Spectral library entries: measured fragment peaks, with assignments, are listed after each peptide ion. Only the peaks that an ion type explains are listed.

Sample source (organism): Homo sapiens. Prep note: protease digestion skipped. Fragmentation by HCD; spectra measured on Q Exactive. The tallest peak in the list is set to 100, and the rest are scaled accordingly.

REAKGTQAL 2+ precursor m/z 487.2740
(74.061,36) [Imm-T]
(84.081,33) [Imm-K-NH3]
(86.097,30) [Imm-L/I]
(101.071,19) [Imm-Q]
(131.082,18) [int GT-CO]
(132.102,29) [y1]
(159.076,15) [int GT]
(203.139,44) [y2]
(357.186,34) [b3]
(377.696,48) [b7-NH3^2+]
(386.208,36) [b7^2+]
(412.722,70) [b8-H2O^2+]
(413.216,57) [b8-NH3^2+]
(421.727,83) [b8^2+]
(478.270,53) [prec-H2O^2+]
(478.764,100) [prec-NH3^2+]
(485.286,39) [b4]
(542.306,18) [b5]
(643.354,22) [b6]
(771.410,36) [b7]
Assignment confidence: 99%

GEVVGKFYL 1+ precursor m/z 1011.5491
(72.081,17) [Imm-V]
(84.081,15) [Imm-K-NH3]
(86.097,22) [Imm-L/I]
(186.124,31) [int GK]
(187.071,13) [b2]
(229.118,14) [int EV]
(258.144,16) [a3]
(285.192,34) [int VGK]
(286.140,82) [b3]
(357.213,23) [a4]
(385.208,40) [b4]
(442.231,28) [b5]
(496.256,11) [int GKFY]
(570.328,41) [b6]
(627.350,40) [y5]
(689.398,14) [a7]
(699.382,26) [b7-H2O]
(717.393,100) [b7]
(726.421,16) [y6]
(852.461,11) [a8]
(880.456,49) [b8]
Assignment confidence: 99%

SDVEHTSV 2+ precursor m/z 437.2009
(72.082,100) [Imm-V]
(74.061,6) [Imm-T]
(84.045,10) [Imm-E-H2O]
(102.055,11) [Imm-E]
(110.072,20) [Imm-H]
(118.086,19) [y1]
(175.071,26) [a2]
(203.066,29) [b2]
(366.177,8) [int VEH]
(443.224,9) [y4]
(467.226,7) [int VEHT]
(554.256,9) [y5-H2O]
(572.267,9) [y5]
(653.325,5) [y6-H2O]
(671.335,16) [y6]
Assignment confidence: 99%

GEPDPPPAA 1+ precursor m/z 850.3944
(355.198,24) [y4]
(452.251,100) [y5]
(662.313,9) [a7]
(664.327,7) [y7]
(672.303,21) [b7-H2O]
(690.313,27) [b7]
(761.345,12) [b8]
Assignment confidence: 98%

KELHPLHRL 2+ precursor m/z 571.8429
(84.081,32) [Imm-K-NH3]
(86.097,27) [Imm-L/I]
(110.072,18) [Imm-H]
(240.134,14) [b2-H2O]
(251.150,12) [int LH]
(258.145,5) [b2]
(288.203,5) [y2]
(371.230,9) [b3]
(386.732,8) [y6^2+]
(443.276,9) [y7^2+]
(480.296,8) [a4]
(490.280,7) [b4-H2O]
(506.299,7) [b8^2+]
(507.797,10) [y8^2+]
(508.290,42) [b4]
(563.332,20) [prec-NH3^2+]
(635.399,100) [y5]
(772.457,23) [y6]
(885.546,13) [y7]
(1014.590,7) [y8]
Assignment confidence: 99%

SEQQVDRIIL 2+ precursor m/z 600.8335
(84.045,12) [Imm-E-H2O]
(86.097,100) [Imm-L/I]
(101.071,16) [Imm-Q]
(102.055,10) [Imm-E]
(132.102,22) [y1]
(189.087,11) [a2]
(217.082,12) [b2]
(245.186,7) [y2]
(629.399,8) [y5]
(728.471,9) [y6]
(843.394,10) [b7]
(856.527,10) [y7]
(956.490,17) [b8]
Assignment confidence: 99%